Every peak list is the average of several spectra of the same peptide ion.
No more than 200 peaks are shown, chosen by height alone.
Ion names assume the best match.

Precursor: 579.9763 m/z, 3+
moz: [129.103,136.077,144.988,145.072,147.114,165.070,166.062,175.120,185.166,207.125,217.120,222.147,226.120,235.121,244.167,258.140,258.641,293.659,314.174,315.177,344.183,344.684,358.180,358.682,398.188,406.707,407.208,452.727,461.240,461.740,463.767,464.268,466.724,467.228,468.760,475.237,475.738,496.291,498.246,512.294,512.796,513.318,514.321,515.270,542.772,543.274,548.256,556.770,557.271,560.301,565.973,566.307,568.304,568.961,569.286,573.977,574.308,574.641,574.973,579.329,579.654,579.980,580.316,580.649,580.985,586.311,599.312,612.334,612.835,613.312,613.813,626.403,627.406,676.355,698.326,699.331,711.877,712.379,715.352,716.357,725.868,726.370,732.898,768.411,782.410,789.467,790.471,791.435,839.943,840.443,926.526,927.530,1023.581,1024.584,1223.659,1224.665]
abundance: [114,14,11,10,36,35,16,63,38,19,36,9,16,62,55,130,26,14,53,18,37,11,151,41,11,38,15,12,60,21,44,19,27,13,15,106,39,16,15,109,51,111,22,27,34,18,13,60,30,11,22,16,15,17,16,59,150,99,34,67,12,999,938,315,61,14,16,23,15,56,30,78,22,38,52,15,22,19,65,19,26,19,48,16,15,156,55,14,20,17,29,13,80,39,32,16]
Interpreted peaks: 136.077 Imm-Y, 175.120 y1, 207.125 PH-CO internal, 226.120 PQ internal, 235.121 PH internal, 258.140 b4++, 258.641 b4++ isotope, 293.659 b5++, 358.180 b6++, 358.682 b6++ isotope, 398.188 PHY internal, 406.707 b7++, 407.208 b7++ isotope, 463.767 y7++, 464.268 y7++ isotope, 466.724 b8-NH3++, 467.228 b8-NH3++ isotope, 475.237 b8++, 475.738 b8++ isotope, 496.291 y4-NH3, 498.246 b4-NH3, 512.294 y8++, 512.796 y8++ isotope, 513.318 y4, 514.321 y4 isotope, 515.270 b4, 548.256 b9-NH3++, 556.770 b9++, 557.271 b9++ isotope, 568.304 b5-H2O, 569.286 b5-NH3, 573.977 precursor-H2O+++, 574.308 precursor-NH3+++, 574.641 precursor-NH3+++ isotope, 574.973 precursor-NH3+++ 2nd isotope, 579.980 precursor+++, 580.316 precursor+++ isotope, 580.649 precursor+++ 2nd isotope, 580.985 precursor+++ 3rd isotope, 586.311 b5, 612.334 y10++, 612.835 y10++ isotope, 613.312 b10++, 613.813 b10++ isotope, 626.403 y5, 627.406 y5 isotope, 698.326 b6-NH3, 699.331 b6-NH3 isotope, 715.352 b6, 716.357 b6 isotope, 725.868 b12++, 726.370 b12++ isotope, 782.410 b13++, 789.467 y6, 790.471 y6 isotope, 926.526 y7, 927.530 y7 isotope, 1023.581 y8, 1024.584 y8 isotope, 1223.659 y10, 1224.665 y10 isotope
Candidates, best first:
1) RRSDAEPHYLPQLR, 99%
Calculated monoisotopic mass: 1736.9070 Da; Share of listed intensity explained: 83%; Source protein: Cell division topological specificity factor (minE, P0A734); Order taken from the database: R1-D4, P11-Q12

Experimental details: Sample species: Escherichia coli. Fragmentation used: HCD.